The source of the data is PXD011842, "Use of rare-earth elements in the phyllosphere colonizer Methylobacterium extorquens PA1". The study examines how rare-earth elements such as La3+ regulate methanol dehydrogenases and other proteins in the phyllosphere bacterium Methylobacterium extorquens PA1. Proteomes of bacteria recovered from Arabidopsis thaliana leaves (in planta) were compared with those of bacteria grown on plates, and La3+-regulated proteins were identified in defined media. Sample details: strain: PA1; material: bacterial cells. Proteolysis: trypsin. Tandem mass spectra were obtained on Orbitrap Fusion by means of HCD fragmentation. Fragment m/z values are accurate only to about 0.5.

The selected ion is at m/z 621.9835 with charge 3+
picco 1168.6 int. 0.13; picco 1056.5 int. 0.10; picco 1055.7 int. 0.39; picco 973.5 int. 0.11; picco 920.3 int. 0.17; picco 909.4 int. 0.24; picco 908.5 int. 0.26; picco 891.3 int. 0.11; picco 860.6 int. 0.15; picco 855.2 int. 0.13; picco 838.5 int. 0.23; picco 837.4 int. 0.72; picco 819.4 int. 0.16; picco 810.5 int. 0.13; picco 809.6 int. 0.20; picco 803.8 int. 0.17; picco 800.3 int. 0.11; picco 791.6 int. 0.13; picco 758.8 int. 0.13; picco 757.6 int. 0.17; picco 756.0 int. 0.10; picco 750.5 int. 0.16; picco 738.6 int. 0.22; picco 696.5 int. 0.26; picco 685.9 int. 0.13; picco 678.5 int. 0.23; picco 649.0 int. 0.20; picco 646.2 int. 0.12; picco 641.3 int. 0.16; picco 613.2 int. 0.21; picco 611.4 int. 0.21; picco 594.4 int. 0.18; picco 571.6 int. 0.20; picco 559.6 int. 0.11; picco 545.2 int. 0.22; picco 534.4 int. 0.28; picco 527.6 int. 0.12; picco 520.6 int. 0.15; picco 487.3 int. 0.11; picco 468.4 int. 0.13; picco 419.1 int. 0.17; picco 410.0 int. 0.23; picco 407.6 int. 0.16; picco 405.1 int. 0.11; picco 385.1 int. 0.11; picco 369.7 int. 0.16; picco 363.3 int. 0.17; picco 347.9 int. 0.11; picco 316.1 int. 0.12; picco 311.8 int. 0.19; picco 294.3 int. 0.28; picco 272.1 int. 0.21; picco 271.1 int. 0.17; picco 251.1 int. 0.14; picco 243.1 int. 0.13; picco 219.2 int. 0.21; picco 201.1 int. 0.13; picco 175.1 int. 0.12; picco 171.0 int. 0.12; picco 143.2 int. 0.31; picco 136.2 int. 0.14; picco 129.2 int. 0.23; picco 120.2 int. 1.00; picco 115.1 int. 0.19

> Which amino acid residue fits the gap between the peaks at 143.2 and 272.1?
The gap amounts to 128.9; the matching residue is glutamate (E) at residue mass 129.0.

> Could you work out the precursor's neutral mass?
(m/z − 1.00728) × 3 = 1862.929 Da.

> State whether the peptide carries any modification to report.
Modifications to report: none.

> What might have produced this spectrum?
* AAEPLTILFASESGNSEK (99%)

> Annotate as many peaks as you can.
115.1 = a2; 120.2 = immonium F; 129.2 = y1-H2O; 143.2 = b2; 272.1 = b3; 363.3 = y3; 534.4 = y5; 641.3 = y12++; 678.5 = b7-H2O; 696.5 = b7; 750.5 = y7; 809.6 = b8; 810.5 = b8 13C; 819.4 = y8-H2O; 837.4 = y8; 838.5 = y8 13C; 908.5 = y9; 1055.7 = y10; 1056.5 = y10 13C; 1168.6 = y11

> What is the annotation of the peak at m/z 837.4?
You are looking at y8 at m/z 837.4, which corresponds to the last 8 residues (SESGNSEK), charge 1+.

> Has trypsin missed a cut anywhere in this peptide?
No, none.

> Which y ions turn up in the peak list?
y3, y5, y7, y8, y9, y10, y11 and y12.

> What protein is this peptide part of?
Sulfite reductase [NADPH] flavoprotein alpha-component (cysJ, A0A2N9ASB8), residues 67 to 84 (not unique: other genes encoding it, 1).